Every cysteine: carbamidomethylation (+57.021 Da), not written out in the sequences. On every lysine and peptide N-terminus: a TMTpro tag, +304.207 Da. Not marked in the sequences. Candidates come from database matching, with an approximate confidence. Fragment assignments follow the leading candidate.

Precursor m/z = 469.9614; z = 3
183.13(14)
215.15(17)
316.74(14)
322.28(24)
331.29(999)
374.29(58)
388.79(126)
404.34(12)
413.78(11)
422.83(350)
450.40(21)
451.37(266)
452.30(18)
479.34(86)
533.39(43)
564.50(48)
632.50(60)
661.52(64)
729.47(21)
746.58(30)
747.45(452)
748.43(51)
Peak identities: y1 (451.37), y2 (564.50), y3 (661.52), y3(2+) (331.29), y4(2+) (388.79), b1 (404.34), b2 (533.39), b3 (632.50), b4 (747.45), b4(2+) (374.29), b5(2+) (422.83), b6(2+) (479.34), b4-18 (729.47), y1 13C (452.30), b4 13C (748.43)
Assignment: VEVDPLK, probability 0.99
Chemical formula: C52[13C]14H112N10[15N]4O18; Explained intensity: 95%; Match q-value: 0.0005; Source protein: Gram-positive cocci surface proteins LPxTG domain-containing protein (DEJ46_30535, A0A5P2B3J5); Location: 211-217; Protein's organism: Streptomyces venezuelae; Neutral mass: 1406.862 Da; Stretches of unproven order: none

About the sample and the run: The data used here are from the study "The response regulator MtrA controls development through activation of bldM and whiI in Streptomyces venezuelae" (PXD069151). Derived from Streptomyces venezuelae. Sample details: strain: NRRL B-65442; material: mycelium from agar colonies; time: 5 days; mixed channels: wild type and mtrA deletion, each on MYM agar and R2YE agar; genome: NZ_CP018074.1. The peptides result from digestion with trypsin. Tandem mass spectra were obtained on Orbitrap Eclipse by means of CID fragmentation. MS2 resolution: low (0.5 m/z tolerance).